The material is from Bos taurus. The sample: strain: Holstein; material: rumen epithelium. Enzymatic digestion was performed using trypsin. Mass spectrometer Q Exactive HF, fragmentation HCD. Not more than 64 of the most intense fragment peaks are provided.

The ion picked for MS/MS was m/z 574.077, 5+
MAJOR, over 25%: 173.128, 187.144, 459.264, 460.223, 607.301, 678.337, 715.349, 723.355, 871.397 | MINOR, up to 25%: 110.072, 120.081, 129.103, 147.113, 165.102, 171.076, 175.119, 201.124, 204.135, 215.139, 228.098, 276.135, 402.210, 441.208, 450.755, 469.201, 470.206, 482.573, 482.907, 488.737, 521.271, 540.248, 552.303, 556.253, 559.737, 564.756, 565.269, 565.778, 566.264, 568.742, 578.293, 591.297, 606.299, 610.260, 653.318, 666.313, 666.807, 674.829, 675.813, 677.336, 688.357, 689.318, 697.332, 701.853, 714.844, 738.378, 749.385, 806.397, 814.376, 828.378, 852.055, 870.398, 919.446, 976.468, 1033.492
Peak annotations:
147.113	y1 +K
204.135	y2 +G
521.271	y5 +PGY
578.293	y6 +G
715.349	y7 +H
674.829	y13++
723.355	y14++ +P
482.573	y14+++
215.139	b2 +LT
738.378	b7
675.813	b12++
129.103	y1-H2O
666.313	y13-NH3++
714.844	y14-NH3++
666.807	b12-H2O++
828.378	b16-NH3++
187.144	a2
110.072	H immonium
482.907	y14+++ isotope
Interpretation: LTVASHEEMHNTAPPGQGHR(cit)HGPGYGK [35%]
Neutral mass: 2865.349 Da